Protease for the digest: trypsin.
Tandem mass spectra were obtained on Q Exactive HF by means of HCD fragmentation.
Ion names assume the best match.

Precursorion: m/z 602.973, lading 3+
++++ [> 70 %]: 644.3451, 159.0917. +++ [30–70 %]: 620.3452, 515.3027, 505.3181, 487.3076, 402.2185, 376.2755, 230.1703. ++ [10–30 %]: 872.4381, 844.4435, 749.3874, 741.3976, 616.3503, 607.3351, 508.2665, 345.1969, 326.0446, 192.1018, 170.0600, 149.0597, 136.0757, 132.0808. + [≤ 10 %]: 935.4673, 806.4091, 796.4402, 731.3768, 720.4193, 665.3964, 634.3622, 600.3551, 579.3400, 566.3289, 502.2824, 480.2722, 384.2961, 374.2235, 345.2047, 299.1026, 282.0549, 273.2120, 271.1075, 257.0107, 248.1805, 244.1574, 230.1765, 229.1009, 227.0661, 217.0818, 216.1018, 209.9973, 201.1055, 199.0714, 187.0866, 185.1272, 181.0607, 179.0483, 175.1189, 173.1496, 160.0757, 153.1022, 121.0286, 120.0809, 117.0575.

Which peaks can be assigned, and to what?
| m/z | ion |
|---|---|
| 376.2755 | y1 |
| 505.3181 | y2 |
| 620.3452 | y3 |
| 749.3874 | y4 |
| 935.4673 | y5 |
| 345.1969 | b1 |
| 402.2185 | b2 |
| 515.3027 | b3 |
| 644.3451 | b4 |
| 741.3976 | b5 |
| 872.4381 | b6 |
| 244.1574 | y2-H2O++ |
| 731.3768 | y4-H2O |
| 374.2235 | a2 |
| 487.3076 | a3 |
| 616.3503 | a4 |
| 844.4435 | a6 |
| 201.1055 | internal PM-CO |
| 229.1009 | internal PM |
| 159.0917 | imm W |
| 230.1703 | cleaved tag |

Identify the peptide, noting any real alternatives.
(tmt)-DGIEPMWEDEK(tmt)
ID confidence: firm, 99%
Next best: none close

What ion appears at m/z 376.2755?
The ion y1 gives the peak at m/z 376.2755; it corresponds to the last residue (K), charge 1+.

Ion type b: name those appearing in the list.
b1, b2, b3, b4, b5 and b6.